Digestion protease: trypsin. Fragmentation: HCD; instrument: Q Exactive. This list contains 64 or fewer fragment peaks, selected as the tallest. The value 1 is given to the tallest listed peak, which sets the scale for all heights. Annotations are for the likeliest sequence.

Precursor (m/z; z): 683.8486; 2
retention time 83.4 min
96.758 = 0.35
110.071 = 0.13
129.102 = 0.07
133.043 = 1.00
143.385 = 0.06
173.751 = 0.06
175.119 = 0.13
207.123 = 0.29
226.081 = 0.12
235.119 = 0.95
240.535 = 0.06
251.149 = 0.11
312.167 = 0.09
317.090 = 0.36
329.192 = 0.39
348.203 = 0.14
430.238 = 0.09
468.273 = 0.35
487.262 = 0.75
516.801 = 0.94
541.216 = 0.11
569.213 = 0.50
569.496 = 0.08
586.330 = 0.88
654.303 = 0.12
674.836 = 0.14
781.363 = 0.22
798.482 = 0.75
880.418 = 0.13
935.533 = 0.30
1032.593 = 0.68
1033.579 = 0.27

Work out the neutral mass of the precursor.
1365.683 Da, from (m/z − 1.00728) × 2.

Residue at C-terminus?
Arginine [R].

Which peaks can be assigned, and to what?
175.12 y1 +R, 329.19 y3 +PG, 430.24 y4 +T, 487.26 y5 +G, 586.33 y6 +V, 798.48 y8 +IV, 935.53 y9 +H, 468.27 y9^2, 1032.59 y10 +P, 516.80 y10^2, 569.21 b5, 781.36 b7 +IV, 312.17 y3-NH3, 317.09 b3-H2O, 541.22 a5, 674.84 parent-H2O^2, 207.12 PH-CO internal, 235.12 PH internal, 251.15 HI internal, 348.20 PHI internal, 110.07 imm(H), 133.04 imm(C(cam))

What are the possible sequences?
SSC(+57.02)PHIVVGTPGR, very strong, 99%